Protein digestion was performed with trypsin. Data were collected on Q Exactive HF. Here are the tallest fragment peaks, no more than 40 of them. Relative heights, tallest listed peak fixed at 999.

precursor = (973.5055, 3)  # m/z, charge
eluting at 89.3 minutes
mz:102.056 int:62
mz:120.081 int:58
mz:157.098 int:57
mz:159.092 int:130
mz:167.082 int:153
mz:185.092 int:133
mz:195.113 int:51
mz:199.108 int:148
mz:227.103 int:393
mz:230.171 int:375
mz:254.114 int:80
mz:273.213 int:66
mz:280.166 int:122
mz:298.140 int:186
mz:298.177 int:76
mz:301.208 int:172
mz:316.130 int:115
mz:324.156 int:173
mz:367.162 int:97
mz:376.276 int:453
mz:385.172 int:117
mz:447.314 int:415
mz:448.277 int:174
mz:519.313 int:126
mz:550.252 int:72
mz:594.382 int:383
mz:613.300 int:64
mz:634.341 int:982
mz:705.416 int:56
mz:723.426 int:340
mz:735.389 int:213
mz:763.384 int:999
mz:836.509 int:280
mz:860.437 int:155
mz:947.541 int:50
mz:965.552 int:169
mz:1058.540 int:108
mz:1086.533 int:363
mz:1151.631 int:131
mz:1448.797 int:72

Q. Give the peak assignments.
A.
102.06 → immonium E
120.08 → immonium F
157.10 → internal SP-CO
159.09 → immonium W
167.08 → internal SP-H2O
185.09 → internal SP
195.11 → internal PP
199.11 → internal EP-CO
227.10 → internal EP
230.17 → intact tag
273.21 → a_1
280.17 → internal PSL-H2O
298.14 → internal PEA
298.18 → internal PSL
301.21 → b_1
316.13 → internal WE
324.16 → internal EPP
376.28 → y_1
385.17 → internal PEAS
447.31 → y_2
448.28 → b_2
519.31 → b_3
550.25 → internal PPEPE
594.38 → y_3
613.30 → internal PSLWE
634.34 → b_4
705.42 → y_4-H2O
723.43 → y_4
735.39 → a_5
763.38 → b_5
836.51 → y_5
860.44 → b_6
947.54 → y_6-H2O
965.55 → y_6
1058.54 → a_8
1086.53 → b_8
1151.63 → y_7
1448.80 → y_10

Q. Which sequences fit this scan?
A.
1) [+229.1629]-AFADEPPEPEASPSLWEIEFAK[+229.1629], near certain

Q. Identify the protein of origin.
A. Small ribosomal subunit protein mS31 (Mrps31, Q61733), residues 252 to 273.

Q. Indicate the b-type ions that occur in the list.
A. b1, b2, b3, b4, b5, b6 and b8.

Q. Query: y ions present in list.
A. y1, y2, y3, y4, y5, y6, y7 and y10.